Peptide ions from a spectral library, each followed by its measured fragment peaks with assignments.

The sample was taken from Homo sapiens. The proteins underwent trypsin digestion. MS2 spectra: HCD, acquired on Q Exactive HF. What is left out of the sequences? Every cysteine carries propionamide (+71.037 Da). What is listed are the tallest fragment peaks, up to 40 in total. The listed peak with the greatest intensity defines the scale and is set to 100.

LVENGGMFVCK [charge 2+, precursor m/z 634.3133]
<peaks>
101.071: 13
102.055: 14 imm. E
110.072: 46
120.081: 50 imm. F
129.102: 48 y1-18
130.087: 16 y1-17
136.076: 27
147.059: 7
147.113: 24 y1
159.092: 16
173.129: 7
175.118: 21
185.165: 100 a2
201.123: 10
213.160: 39 b2
230.151: 17
249.124: 10
258.146: 8
283.144: 11
303.391: 8
311.140: 9
321.160: 48 y2
420.227: 14 y3
429.222: 16
567.301: 20 y4
625.311: 15 parent-18^2+
648.321: 12
698.335: 12 y5
720.375: 14
721.397: 8
751.377: 10
755.356: 10 y6
812.382: 20 y7
857.440: 12
926.423: 25 y8
990.509: 8
1026.498: 9
1037.464: 8 y9-18
1038.461: 11 y9-18 iso1
1055.467: 43 y9
</peaks>
Confidence: 99%

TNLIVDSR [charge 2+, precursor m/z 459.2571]
<peaks>
70.066: 16
72.082: 15 imm. V
74.061: 37 a1
84.045: 9
84.081: 13
86.097: 60 imm. L/I
88.040: 5 imm. D
110.072: 8
112.088: 5 imm. R-17
113.035: 6
120.081: 7
129.066: 12
129.103: 14
130.086: 5
136.076: 16
147.113: 8
157.134: 16
171.077: 8
172.072: 8
175.119: 22 y1
181.061: 4
185.129: 5
188.104: 7 a2
198.088: 7 b2-18
199.072: 9 b2-17
199.182: 12
200.140: 5
216.098: 100 b2
262.152: 98 y2
284.160: 11
329.183: 30 b3
377.177: 10 y3
379.236: 7
397.245: 21
410.220: 5
476.248: 63 y4
546.304: 5
589.331: 60 y5
702.415: 55 y6
732.397: 9
</peaks>
Confidence: 99%

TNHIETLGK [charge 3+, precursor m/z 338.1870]
<peaks>
72.081: 23
74.061: 35 y1^2+
84.045: 26 imm. E-18
84.081: 27 imm. K-17
86.097: 100 imm. L/I
102.055: 12 imm. E
110.072: 21 imm. H
120.081: 18
129.103: 26 y1-18
130.087: 10 y1-17
136.076: 28
143.118: 4
147.113: 17 y1
175.119: 18
183.149: 6
186.123: 5 y2-18
187.144: 4
197.129: 8
204.135: 23 y2
221.128: 9
235.084: 5
251.151: 4 int HI
252.110: 9 int NH
257.161: 26
303.178: 6
317.219: 7 y3
321.155: 6
335.146: 4 b3-18
353.157: 9 b3
399.230: 8 y7^2+
416.262: 11
418.266: 7 y4
425.262: 6
426.264: 9
447.741: 5 y8-17^2+
456.253: 5 y8^2+
466.251: 5
513.316: 21
547.307: 4 y5
660.397: 5 y6
</peaks>
Confidence: 99%